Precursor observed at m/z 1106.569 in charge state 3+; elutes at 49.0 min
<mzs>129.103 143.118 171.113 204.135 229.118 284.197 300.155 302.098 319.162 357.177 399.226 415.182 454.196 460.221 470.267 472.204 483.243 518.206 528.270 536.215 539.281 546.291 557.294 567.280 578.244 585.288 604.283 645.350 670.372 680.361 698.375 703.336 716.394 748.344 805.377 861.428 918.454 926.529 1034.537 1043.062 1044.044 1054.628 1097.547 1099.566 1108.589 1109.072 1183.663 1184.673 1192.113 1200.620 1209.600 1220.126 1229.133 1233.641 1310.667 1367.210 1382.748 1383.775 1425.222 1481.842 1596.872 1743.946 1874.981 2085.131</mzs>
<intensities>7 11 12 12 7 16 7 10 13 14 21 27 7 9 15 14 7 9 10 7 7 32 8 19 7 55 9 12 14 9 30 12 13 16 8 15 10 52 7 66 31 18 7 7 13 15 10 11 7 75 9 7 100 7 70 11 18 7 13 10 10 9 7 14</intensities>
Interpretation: GLLDADIYGPSMPIMFDVAQEKPLAVNIDGK
Reliability: very strong
Molecular formula: C149H237N35O46S2
Calculated mass: 3316.6723 Da
Matched intensity: 80%
Bond coverage: 23 of 30
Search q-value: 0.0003
Protein match: Iron-sulfur cluster carrier protein (Celly_0881, F0RD26)
Position in protein: 135-165
Protein's organism: Cellulophaga lytica
Ion assignments: 1229.133 -> y23^2 | 1200.620 -> y22^2 | 1310.667 -> y24^2 | 1043.062 -> y19^2 | 585.288 -> b6 | 926.529 -> y9 | 546.291 -> y5 | 698.375 -> b7 | 415.182 -> internal-LDAD | 399.226 -> b4 | 567.280 -> b6-H2O | 1054.628 -> y10 | 1382.748 -> y13 | 284.197 -> b3 | 470.267 -> b5 | 861.428 -> b8 | 2085.131 -> y19 | 1108.589 -> y20^2 | 716.394 -> y7 | 319.162 -> y3 | 645.350 -> y6 | 204.135 -> y2 | 171.113 -> b2 | 1184.673 -> y11 13C | 143.118 -> a2 | 1367.210 -> y25^2 | 302.098 -> internal-DAD | 1481.842 -> y14 | 918.454 -> b9 | 1596.872 -> y15 | 1183.663 -> y11 | 528.270 -> y5-H2O | 680.361 -> b7-H2O | 1743.946 -> y16 | 604.283 -> internal-PIMFD | 557.294 -> a6 | 1034.537 -> y19-NH3^2 | 129.103 -> y1-H2O | 300.155 -> internal-LDA | 1874.981 -> y17 | 1099.566 -> y20-H2O^2 | 1220.126 -> y23-H2O^2 | 229.118 -> internal-LD | 1192.113 -> y22-NH3^2

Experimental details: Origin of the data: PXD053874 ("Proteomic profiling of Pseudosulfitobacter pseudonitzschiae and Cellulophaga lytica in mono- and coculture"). Organisms in this study: Cellulophaga lytica and Pseudosulfitobacter pseudonitzschiae. Recorded for this sample: material: cells from agar colonies; medium: RMAR agar (1.2% agar). For digestion, trypsin was used. Spectra were recorded on Orbitrap Exploris 480 using HCD fragmentation.